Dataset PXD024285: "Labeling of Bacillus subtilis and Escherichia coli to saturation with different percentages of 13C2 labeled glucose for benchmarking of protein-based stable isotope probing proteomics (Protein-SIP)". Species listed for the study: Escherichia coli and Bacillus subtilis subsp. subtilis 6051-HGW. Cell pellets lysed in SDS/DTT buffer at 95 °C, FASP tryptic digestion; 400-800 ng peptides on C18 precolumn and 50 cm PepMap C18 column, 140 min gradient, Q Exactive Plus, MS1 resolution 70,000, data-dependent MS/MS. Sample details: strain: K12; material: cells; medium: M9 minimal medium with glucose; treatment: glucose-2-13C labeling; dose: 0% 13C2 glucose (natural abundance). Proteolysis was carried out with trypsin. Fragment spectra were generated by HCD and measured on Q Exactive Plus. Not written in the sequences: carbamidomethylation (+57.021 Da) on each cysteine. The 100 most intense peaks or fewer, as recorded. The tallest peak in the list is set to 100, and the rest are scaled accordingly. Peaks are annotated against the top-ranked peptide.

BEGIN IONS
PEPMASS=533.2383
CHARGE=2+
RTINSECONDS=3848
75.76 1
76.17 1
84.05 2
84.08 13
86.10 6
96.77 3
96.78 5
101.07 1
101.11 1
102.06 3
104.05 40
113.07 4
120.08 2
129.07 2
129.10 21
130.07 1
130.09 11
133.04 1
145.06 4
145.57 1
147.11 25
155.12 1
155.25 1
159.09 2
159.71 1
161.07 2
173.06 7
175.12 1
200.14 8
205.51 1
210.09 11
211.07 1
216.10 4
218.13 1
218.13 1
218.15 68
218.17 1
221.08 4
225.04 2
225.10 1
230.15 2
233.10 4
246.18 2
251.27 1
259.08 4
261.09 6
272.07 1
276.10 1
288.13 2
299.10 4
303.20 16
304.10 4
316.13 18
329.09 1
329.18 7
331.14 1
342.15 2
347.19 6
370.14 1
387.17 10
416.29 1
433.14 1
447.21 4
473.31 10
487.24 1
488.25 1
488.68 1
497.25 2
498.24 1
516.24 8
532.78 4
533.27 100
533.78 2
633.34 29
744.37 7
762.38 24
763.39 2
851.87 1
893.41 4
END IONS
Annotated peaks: y(1) +K = 147.11; y(2) +V = 246.18; y(3) +G = 303.20; y(4) +I = 416.29; y(5) +G = 473.31; y(6) +C = 633.34; y(7) +E = 762.38; y(8) +M = 893.41; y(8)(2+) = 447.21; b(2) +N[Deamidated]G = 173.06; b(3) +M = 304.10; b(4) +E = 433.14; y(1)-18 = 129.10; y(1)-17 = 130.09; y(7)-18 = 744.37; a(2) = 145.06; a(3) = 276.10; int ME-28 = 233.10; int ME = 261.09; int CGI = 331.14; immonium E-18 = 84.05; immonium K-17 = 84.08; immonium L/I = 86.10; immonium K = 101.11; immonium E = 102.06; immonium M = 104.05; immonium C(cam) = 133.04; y(7) isotope = 763.39
Matches:
  N[Deamidated]GMECGIGVK (0.98)
Modified residues: deamidation on N1 | Share of listed intensity explained: 45% | Organism: Escherichia coli